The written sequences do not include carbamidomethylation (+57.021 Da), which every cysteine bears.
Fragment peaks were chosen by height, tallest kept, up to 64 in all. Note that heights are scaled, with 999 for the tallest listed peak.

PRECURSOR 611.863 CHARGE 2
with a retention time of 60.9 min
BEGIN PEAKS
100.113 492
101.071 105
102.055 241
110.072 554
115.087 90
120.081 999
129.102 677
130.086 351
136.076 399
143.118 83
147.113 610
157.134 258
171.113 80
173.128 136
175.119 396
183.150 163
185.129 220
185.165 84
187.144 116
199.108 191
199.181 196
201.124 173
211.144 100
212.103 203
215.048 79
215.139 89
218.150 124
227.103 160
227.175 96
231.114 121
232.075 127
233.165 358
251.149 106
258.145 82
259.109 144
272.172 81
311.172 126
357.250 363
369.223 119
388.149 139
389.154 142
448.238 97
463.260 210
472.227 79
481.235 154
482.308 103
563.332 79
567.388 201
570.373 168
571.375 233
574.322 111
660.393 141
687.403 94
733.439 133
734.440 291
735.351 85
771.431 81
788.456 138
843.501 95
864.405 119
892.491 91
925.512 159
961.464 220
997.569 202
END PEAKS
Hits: {"ALLHQLESLAK": 0.99}
Molecular formula: C55H95N15O16
Monoisotopic mass: 1221.7081 Da
Share of listed intensity explained: 33%
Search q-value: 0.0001
Source protein: Transcription intermediary factor 1-alpha (TRIM24, O15164)
Residues: 326-336
Species: Homo sapiens
Peak labels: 129.102 (y_1-H2O); 147.113 (y_1); 110.072 (H immonium); 130.086 (y_1-NH3); 157.134 (a_2); 102.055 (E immonium); 185.129 (b_2); 463.260 (y_8^2); 201.124 (y_2-NH3); 925.512 (y_8); 660.393 (y_6); 788.456 (y_7); 218.150 (y_2); 101.071 (Q immonium); 892.491 (b_8); 771.431 (y_7-NH3); 563.332 (b_5)

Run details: The sample was prepared from Homo sapiens. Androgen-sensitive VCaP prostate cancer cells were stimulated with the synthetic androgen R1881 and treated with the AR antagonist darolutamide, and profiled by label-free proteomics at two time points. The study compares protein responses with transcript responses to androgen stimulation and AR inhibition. Sample conditions: strain: VCaP; material: prostate cancer cell line. Proteins were cut into peptides with trypsin. Run on Q Exactive Plus, fragmented with HCD.